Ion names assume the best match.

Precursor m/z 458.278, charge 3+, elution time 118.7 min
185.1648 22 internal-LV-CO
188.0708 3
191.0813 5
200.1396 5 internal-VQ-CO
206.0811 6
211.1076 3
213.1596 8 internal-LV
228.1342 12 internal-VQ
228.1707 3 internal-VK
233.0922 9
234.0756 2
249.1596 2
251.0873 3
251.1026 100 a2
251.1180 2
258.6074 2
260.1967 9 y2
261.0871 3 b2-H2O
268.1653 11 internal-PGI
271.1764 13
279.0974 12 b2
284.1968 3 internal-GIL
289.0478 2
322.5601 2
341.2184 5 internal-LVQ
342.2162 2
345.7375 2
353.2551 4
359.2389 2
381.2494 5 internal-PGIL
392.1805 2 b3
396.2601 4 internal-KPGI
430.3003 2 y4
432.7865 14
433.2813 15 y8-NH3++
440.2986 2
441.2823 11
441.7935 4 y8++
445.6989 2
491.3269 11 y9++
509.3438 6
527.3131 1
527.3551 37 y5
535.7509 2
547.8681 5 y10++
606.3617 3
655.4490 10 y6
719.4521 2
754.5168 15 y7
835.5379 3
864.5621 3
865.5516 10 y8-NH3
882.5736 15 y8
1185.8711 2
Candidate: DYLVQVKPGILK
Probability: 99%
Other candidates: none close
Modified residues: none; Intensity explained: 74%; Measured neutral mass: 1371.812 Da; Residues the ladder does not order: D1-Y2, G9-I10, L11-K12

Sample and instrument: Material from Chlorobaculum tepidum TLS was analysed. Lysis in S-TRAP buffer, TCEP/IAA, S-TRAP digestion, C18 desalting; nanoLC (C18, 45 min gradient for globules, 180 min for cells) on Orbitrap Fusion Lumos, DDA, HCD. Sample details: material: whole cell lysate; time: 40 hours post incubation. The proteins underwent trypsin digestion. Fragmentation method: HCD.